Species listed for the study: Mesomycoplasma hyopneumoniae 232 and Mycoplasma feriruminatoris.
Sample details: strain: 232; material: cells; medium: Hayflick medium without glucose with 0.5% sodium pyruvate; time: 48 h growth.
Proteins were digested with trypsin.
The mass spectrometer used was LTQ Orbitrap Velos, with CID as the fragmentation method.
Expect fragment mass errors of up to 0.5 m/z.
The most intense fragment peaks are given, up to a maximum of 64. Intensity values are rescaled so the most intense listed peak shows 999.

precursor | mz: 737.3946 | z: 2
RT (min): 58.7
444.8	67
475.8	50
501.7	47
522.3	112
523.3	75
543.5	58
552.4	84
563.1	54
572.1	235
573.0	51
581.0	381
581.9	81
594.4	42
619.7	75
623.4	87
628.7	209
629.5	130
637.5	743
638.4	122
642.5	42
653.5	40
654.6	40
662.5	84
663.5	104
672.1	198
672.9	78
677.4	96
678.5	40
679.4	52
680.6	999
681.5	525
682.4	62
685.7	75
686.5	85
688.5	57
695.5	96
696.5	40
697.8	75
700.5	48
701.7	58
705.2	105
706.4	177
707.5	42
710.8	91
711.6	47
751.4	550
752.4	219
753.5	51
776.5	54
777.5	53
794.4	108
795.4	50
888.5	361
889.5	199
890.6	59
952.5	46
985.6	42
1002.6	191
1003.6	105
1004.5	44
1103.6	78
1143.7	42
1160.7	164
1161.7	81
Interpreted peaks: 680.6 y6; 637.5 y12^2+; 751.4 y7; 681.5 y6 13C; 581.0 y11^2+; 888.5 y8; 752.4 y7 13C; 889.5 y8 13C; 672.1 y13-H2O^2+; 1002.6 y9; 706.4 b7-NH3; 1160.7 y11; 522.3 y4; 794.4 b8; 1003.6 y9 13C; 663.5 y6-NH3; 623.4 y5; 662.5 y6-H2O; 552.4 y10^2+; 1161.7 y11 13C; 1103.6 y10; 444.8 y8^2+; 776.5 b8-H2O; 795.4 b8 13C; 952.5 b10; 707.5 b7-NH3 13C; 985.6 y9-NH3
Leading candidate: ISIGTNHAGTSFLR (prob. 0.99)
Formula: C64H104N20O20 | Calculated monoisotopic mass: 1472.7736 Da | Share of listed intensity explained: 68% | Bond coverage: 9 of 13 | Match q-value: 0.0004 | Source protein: NADH oxidase (NOxase) (nox, Q601A3) | Residues: 4-17 | Taxon: Mesomycoplasma hyopneumoniae